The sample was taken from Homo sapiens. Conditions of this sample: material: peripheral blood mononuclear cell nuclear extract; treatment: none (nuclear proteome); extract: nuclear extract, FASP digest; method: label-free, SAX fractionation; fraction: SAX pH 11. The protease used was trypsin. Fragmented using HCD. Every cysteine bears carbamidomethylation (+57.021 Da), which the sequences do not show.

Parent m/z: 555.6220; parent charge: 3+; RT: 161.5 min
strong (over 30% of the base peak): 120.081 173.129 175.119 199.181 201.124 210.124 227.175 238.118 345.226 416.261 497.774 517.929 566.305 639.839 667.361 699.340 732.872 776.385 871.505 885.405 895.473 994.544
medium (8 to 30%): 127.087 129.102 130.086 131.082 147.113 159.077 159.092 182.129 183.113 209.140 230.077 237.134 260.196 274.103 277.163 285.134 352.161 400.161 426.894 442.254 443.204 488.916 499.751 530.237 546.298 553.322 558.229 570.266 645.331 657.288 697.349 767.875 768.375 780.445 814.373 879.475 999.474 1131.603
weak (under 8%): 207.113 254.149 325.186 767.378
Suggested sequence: ISADFHVDLNHAAVR
ID confidence: near certain
PTMs: none; Formula: C73H113N23O22; Theoretical neutral mass: 1663.8431 Da; Share of listed intensity explained: 64%; Bonds covered: 13 of 14; Protein: Dedicator of cytokinesis protein 10 (DOCK10, Q96BY6); Location: 438-452; Taxon: Homo sapiens; Order not fixed by the main ion series: A13-V14
Explained peaks: y8 895.473, y14++ 776.385, y9 994.544, y4 416.261, b8 885.405, y10++ 566.305, y14+++ 517.929, a2 173.129, y11++ 639.839, y13++ 732.872, y3 345.226, y1 175.119, b2 201.124, y6 667.361, y9++ 497.774, Imm-F 120.081, y7 780.445, y5 553.322, int FH 285.134, int SAD 274.103, y12++ 697.349, y5++ 277.163, b2-H2O 183.113, int SA 159.077, y10 1131.603, y13+++ 488.916, b9++ 499.751, int HV-CO 209.140, int HV 237.134, b8++ 443.204, int SA-CO 131.082, y14-NH3++ 767.875, int HVD 352.161, int DFH 400.161, y14-H2O++ 767.378, b3-H2O 254.149